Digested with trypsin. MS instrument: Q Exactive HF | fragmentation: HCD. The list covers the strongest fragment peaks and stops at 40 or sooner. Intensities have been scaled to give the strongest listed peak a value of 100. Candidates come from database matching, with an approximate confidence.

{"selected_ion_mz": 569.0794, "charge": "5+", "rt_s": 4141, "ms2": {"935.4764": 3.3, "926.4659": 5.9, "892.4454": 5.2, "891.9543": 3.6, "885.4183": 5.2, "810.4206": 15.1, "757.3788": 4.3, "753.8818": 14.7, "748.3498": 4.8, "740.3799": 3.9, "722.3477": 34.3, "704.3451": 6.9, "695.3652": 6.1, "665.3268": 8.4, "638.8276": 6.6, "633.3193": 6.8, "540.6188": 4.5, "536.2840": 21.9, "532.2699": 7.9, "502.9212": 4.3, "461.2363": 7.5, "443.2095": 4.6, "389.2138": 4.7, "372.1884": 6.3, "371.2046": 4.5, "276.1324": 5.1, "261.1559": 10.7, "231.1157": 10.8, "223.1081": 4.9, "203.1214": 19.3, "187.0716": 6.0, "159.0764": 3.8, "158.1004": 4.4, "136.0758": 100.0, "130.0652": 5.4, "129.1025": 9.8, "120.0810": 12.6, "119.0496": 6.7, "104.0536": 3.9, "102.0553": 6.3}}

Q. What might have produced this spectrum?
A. MVFAHGVDKEGHVVIYSSYGEFQNK
Certainty: 99%

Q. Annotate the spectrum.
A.
- immonium Y, 136.0758
- y6, 722.3477
- y4, 536.2840
- a2, 203.1214
- b15 2+, 810.4206
- b14 2+, 753.8818
- immonium F, 120.0810
- b2, 231.1157
- y2, 261.1559
- y1-H2O, 129.1025
- y5, 665.3268
- b13 2+, 704.3451
- b10 3+, 372.1884
- immonium E, 102.0553
- internal-EG, 187.0716
- b17-H2O 2+, 926.4659
- y7, 885.4183
- internal-FQ, 276.1324
- y3, 389.2138
- y7 2+, 443.2095
- b15 3+, 540.6188
- y3-H2O, 371.2046
- b14 3+, 502.9212
- immonium M, 104.0536
- internal-EG-CO, 159.0764
- b16 2+, 891.9543
- b17 2+, 935.4764

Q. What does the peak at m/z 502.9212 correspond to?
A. Peak m/z 502.9212 -> b14 3+: the first 14 residues (MVFAHGVDKEGHVV), charge 3+.